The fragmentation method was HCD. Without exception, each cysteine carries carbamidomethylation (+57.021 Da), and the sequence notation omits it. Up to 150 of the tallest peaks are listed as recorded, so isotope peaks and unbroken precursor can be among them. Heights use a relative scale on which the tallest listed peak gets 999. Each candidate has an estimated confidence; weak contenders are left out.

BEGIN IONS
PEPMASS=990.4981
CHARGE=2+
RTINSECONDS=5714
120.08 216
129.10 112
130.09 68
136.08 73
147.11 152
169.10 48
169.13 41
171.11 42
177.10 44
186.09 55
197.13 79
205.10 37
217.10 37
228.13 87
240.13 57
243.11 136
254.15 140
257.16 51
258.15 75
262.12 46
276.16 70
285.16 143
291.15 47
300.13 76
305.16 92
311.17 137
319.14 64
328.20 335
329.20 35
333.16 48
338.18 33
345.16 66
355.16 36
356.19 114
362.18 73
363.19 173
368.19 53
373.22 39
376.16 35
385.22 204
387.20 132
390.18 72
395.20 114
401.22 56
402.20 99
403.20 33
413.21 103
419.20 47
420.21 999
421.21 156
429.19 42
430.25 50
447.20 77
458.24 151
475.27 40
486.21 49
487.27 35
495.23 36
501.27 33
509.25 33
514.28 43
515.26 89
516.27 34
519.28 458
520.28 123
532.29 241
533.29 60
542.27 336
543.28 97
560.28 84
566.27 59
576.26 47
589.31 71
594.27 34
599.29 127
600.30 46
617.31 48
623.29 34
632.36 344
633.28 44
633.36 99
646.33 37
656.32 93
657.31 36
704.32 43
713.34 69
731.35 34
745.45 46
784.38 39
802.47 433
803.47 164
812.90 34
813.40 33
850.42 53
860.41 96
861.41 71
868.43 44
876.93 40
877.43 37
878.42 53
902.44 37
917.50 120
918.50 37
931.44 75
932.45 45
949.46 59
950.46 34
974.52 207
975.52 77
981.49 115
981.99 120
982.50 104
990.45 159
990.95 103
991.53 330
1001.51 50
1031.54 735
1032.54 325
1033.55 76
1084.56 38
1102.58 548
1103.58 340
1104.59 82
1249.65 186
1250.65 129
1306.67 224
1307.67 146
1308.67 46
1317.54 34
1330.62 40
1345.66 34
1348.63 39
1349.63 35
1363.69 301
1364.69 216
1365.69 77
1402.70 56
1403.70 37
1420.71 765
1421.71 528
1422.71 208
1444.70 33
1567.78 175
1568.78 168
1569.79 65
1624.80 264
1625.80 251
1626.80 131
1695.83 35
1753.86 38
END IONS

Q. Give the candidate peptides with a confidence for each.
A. GGLGAGFGGGFAGGDGLLVGSEK
Estimated confidence: very strong

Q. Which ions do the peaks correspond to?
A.
imm F 120.08
y1-H2O 129.10
y1-NH3 130.09
y1 147.11
int. GL 171.11
int. GF-CO 177.10
int. GAG 186.09
int. GF 205.10
b3 228.13
a4 257.16
y2-H2O 258.15
int. GFG 262.12
y2 276.16
b4 285.16
int. GFGG 319.14
a5 328.20
a5 13C 329.20
int. GAGF 333.16
b5-H2O 338.18
b5 356.19
y3 363.19
a6 385.22
b6-H2O 395.20
y4-H2O 402.20
y4-H2O 13C 403.20
b6 413.21
y4 420.21
y4 13C 421.21
y5-H2O 501.27
y5 519.28
y5 13C 520.28
a7 532.29
a7 13C 533.29
b7-H2O 542.27
b7-H2O 13C 543.28
b7 560.28
a8 589.31
b8-H2O 599.29
b8-H2O 13C 600.30
b8 617.31
y6 632.36
y6 13C 633.36
b9-H2O 656.32
b9-H2O 13C 657.31
b10-H2O 713.34
b10 731.35
y7 745.45
y8 802.47
y8 13C 803.47
y18++ 812.90
y18++ 13C 813.40
a11 850.42
b11-H2O 860.41
b11-H2O 13C 861.41
y20++ 876.93
y20++ 13C 877.43
b11 878.42
y9 917.50
y9 13C 918.50
b12-H2O 931.44
b12-H2O 13C 932.45
b12 949.46
b12 13C 950.46
y10 974.52
y10 13C 975.52
p-H2O++ 981.49
p-H2O++ 13C 981.99
p-H2O++ 13C2 982.50
y11 1031.54
y11 13C 1032.54
y11 13C2 1033.55
y12-H2O 1084.56
y12 1102.58
y12 13C 1103.58
y12 13C2 1104.59
y13 1249.65
y13 13C 1250.65
y14 1306.67
y14 13C 1307.67
y14 13C2 1308.67
b17-H2O 1330.62
b17 1348.63
b17 13C 1349.63
y15 1363.69
y15 13C 1364.69
y15 13C2 1365.69
y16-H2O 1402.70
y16-H2O 13C 1403.70
y16 1420.71
y16 13C 1421.71
y16 13C2 1422.71
y17 1567.78
y17 13C 1568.78
y17 13C2 1569.79
y18 1624.80
y18 13C 1625.80
y18 13C2 1626.80
y19 1695.83